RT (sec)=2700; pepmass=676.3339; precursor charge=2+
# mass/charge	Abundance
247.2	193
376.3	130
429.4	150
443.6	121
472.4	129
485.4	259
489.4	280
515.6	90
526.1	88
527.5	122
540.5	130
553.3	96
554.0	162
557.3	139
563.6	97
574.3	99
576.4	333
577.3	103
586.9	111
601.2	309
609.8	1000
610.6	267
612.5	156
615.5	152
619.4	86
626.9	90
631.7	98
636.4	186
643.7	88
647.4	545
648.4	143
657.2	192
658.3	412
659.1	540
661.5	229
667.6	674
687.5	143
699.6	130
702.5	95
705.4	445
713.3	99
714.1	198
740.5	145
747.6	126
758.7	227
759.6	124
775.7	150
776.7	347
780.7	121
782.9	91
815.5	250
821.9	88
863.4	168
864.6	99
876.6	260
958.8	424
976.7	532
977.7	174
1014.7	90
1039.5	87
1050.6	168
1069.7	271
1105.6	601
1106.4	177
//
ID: TLSSSTQASLEID (uncertain, 50%); else TLSSSTQASIEID (uncertain, 50%)
Measured neutral mass: 1350.653 Da
Identified fragments (top candidate): parent-H2O++ 667.6, b11 1105.6, y6 647.4, b10 976.7, b7 705.4, b8 776.7, y5 576.4, y4 489.4, y8 876.6, y2 247.2, b11 iso1 1106.4, b10 iso1 977.7, y10 1050.6, b9 863.4, y7 775.7, y6 iso1 648.4, b7-H2O 687.5, y3 376.3

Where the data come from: Species sampled: Homo sapiens. Cleavage enzyme: trypsin. Note that the data were acquired on LTQ Orbitrap Velos with CID fragmentation. Expect fragment mass errors of up to 0.5 m/z.